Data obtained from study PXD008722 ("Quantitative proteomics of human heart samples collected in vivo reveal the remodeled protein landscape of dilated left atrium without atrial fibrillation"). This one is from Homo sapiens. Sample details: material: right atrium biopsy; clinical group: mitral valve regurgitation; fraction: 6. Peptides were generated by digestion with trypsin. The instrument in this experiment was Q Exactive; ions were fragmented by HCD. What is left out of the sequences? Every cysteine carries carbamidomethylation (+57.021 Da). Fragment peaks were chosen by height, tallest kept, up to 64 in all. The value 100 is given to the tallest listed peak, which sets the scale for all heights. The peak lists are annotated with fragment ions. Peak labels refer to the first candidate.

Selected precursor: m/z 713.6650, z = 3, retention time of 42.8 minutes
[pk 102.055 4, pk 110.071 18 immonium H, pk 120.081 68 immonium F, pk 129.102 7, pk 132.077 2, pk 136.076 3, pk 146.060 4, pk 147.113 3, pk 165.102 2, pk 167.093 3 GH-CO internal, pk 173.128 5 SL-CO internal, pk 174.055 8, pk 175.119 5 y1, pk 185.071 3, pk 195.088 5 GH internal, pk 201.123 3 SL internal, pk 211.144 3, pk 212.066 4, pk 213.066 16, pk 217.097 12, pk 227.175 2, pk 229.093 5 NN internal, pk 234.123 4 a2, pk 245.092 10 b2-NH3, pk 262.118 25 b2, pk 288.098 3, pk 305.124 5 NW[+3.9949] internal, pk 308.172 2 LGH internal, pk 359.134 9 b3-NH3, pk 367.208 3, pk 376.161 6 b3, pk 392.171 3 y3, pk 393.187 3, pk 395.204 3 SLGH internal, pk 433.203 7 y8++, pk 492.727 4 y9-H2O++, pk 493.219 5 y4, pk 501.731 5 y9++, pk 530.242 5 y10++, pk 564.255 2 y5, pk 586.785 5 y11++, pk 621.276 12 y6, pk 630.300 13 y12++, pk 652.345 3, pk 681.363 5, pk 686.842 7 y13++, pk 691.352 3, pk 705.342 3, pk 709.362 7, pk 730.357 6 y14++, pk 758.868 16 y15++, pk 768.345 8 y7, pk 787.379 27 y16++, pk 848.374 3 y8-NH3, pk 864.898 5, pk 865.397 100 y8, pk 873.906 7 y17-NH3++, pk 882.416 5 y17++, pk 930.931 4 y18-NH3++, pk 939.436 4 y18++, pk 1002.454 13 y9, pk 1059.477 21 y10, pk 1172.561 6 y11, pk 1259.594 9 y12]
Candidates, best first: {"FNNW[+3.9949]GGSLSLGHPFGATGCR": "90%"}
Elemental formula: C93H135N29O28S; Theoretical neutral mass: 2137.9752 Da; Mass error: -1.0 ppm; Intensity explained: 82%; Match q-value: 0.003; Observed mass: 2137.973 Da